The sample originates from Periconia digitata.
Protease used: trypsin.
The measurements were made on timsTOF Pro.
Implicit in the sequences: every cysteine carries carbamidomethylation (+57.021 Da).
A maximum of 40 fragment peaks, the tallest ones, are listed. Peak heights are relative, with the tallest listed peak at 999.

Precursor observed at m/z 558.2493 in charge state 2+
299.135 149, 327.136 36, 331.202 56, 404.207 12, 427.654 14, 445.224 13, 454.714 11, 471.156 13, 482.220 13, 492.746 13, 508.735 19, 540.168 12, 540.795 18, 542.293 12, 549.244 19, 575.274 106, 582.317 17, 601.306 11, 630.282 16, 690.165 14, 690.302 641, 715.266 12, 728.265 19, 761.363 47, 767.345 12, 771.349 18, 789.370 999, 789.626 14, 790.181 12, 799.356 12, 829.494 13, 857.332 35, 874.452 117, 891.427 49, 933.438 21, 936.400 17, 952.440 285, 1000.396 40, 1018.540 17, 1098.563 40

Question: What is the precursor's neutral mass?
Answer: The m/z less the proton mass (1.00728), all multiplied by 2, is 1114.484 Da.

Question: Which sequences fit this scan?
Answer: YYVDEDGVR (high, 99%)

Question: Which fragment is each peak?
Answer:
  299.135 a2
  327.136 b2
  549.244 precursor-H2O^2+
  575.274 y5
  690.302 y6
  771.349 y7-H2O
  789.370 y7
  952.440 y8

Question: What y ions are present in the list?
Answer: y5, y6, y7 and y8.

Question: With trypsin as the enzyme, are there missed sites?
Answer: No missed sites.